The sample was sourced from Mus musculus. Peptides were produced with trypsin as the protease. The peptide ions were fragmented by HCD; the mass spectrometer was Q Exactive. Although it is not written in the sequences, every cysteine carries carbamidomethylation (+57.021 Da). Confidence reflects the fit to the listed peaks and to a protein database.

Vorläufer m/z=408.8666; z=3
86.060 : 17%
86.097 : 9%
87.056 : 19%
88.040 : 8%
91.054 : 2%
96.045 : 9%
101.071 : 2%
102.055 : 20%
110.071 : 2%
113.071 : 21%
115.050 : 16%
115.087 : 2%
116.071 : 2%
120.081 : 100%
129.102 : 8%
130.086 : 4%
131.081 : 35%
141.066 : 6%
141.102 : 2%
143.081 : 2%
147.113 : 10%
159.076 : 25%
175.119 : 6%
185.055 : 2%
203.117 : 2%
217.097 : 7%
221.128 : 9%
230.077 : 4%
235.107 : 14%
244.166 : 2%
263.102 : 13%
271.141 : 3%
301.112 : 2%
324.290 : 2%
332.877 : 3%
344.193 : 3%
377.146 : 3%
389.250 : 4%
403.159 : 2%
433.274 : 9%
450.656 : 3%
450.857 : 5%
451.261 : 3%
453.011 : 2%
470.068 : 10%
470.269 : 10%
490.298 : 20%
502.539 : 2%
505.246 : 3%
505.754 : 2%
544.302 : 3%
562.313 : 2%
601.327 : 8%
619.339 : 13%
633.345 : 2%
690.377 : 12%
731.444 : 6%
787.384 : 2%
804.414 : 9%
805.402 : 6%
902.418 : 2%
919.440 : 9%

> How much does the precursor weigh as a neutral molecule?
The expression (m/z − 1.00728) × 3 evaluates to 1223.578 Da.

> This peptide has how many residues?
The peptide is 10 residues long.

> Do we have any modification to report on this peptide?
Yes, the peptide bears a diglycine remnant of ubiquitin on K9.

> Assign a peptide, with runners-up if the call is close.
GTFDNAETK[GG]K - 99%

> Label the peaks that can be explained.
mz,ion
147.113,y1
389.250,y2
490.298,y3
619.339,y4
690.377,y5
804.414,y6
919.440,y7
159.076,b2
129.102,y1-H2O
130.086,y1-NH3
601.327,y4-H2O
787.384,y6-NH3
902.418,y7-NH3
141.066,b2-H2O
403.159,b4-H2O
131.081,a2
230.077,int DN
235.107,int FD-CO
263.102,int FD
301.112,int DNA
344.193,int TK[GG]
377.146,int FDN
87.056,immonium N
88.040,immonium D
102.055,immonium E
120.081,immonium F